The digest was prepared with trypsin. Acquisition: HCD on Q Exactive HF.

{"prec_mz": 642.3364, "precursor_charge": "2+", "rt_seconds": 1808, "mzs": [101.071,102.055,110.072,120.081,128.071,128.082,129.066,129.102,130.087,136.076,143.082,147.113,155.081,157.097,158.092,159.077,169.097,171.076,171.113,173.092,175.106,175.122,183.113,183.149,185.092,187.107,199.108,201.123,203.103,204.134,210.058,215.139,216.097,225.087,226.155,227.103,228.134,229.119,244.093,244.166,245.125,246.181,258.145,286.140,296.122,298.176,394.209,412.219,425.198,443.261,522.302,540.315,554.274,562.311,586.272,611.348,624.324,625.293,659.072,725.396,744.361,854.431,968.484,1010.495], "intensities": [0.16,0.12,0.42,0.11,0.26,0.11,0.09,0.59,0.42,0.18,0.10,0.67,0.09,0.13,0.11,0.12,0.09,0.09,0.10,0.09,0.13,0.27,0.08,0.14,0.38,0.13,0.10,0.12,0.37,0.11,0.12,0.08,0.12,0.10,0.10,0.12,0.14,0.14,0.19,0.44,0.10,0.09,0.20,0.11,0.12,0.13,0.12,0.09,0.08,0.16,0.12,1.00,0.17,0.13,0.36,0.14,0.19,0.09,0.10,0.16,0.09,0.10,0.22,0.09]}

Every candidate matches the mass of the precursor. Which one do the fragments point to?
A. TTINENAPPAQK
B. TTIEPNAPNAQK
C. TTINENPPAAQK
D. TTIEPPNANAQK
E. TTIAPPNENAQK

It is A, TTINENAPPAQK. Count the b and y ions that match: 9 for A, 3 for B, 6 for C, 3 for D and 3 for E.

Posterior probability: 99%
Peaks accounted for: 101.07 = Q immonium, 102.06 = E immonium, 129.10 = y1-H2O, 130.09 = y1-NH3, 147.11 = y1, 175.11 = a2, 185.09 = b2-H2O, 203.10 = b2, 258.15 = y2-NH3, 298.18 = b3-H2O, 394.21 = internal PPAQ, 412.22 = b4-H2O, 443.26 = y4, 540.32 = y5, 611.35 = y6, 725.40 = y7, 744.36 = b7, 854.43 = y8, 968.48 = y9